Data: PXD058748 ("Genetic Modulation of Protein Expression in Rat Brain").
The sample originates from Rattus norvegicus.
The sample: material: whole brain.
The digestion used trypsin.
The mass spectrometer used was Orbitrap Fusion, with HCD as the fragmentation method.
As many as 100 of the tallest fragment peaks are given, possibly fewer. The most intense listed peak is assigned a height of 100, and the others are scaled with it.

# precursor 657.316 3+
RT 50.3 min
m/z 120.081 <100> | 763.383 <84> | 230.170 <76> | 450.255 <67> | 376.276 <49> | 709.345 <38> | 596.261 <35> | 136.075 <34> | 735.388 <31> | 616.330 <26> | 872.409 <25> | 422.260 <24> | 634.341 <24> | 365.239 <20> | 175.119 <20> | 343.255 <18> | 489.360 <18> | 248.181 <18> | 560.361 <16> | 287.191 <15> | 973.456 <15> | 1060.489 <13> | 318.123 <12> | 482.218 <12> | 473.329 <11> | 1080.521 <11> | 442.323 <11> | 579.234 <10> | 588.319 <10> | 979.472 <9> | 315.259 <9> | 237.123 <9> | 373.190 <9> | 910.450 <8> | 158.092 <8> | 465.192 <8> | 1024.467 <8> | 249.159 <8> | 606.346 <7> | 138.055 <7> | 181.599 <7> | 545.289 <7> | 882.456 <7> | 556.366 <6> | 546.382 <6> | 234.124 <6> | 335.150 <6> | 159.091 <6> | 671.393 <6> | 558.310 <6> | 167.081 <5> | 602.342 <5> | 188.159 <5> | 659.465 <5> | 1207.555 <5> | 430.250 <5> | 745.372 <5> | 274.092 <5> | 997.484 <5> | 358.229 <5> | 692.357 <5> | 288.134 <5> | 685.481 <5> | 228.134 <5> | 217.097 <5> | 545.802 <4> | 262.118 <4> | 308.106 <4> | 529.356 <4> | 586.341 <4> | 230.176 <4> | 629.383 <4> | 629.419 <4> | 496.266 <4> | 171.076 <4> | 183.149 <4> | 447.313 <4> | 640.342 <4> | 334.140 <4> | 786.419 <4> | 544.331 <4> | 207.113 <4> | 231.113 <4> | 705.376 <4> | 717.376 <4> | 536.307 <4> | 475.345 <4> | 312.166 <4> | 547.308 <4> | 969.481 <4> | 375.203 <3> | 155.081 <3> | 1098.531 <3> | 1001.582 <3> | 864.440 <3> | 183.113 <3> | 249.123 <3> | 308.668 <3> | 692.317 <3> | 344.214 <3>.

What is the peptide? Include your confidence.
{"[+229.1629]-GYPSEFSTYLNFC[+57.0215]R": 0.99}

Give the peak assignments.
175.119 y1, 335.150 y2, 482.218 y3, 596.261 y4, 709.345 y5, 872.409 y6, 973.456 y7, 1060.489 y8, 1207.555 y9, 287.191 b1, 450.255 b2, 547.308 b3, 634.341 b4, 763.383 b5, 910.450 b6, 997.484 b7, 1098.531 b8, 158.092 y1-NH3, 318.123 y2-NH3, 465.192 y3-NH3, 579.234 y4-NH3, 692.317 y5-NH3, 616.330 b4-H2O, 745.372 b5-H2O, 979.472 b7-H2O, 1080.521 b8-H2O, 422.260 a2, 606.346 a4, 735.388 a5, 882.456 a6, 228.134 internal LN, 234.124 internal NF-CO, 262.118 internal NF, 308.106 internal FC[+57.0215], 375.203 internal LNF, 120.081 imm F, 136.075 imm Y, 230.170 whole tag

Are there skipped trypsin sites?
Zero.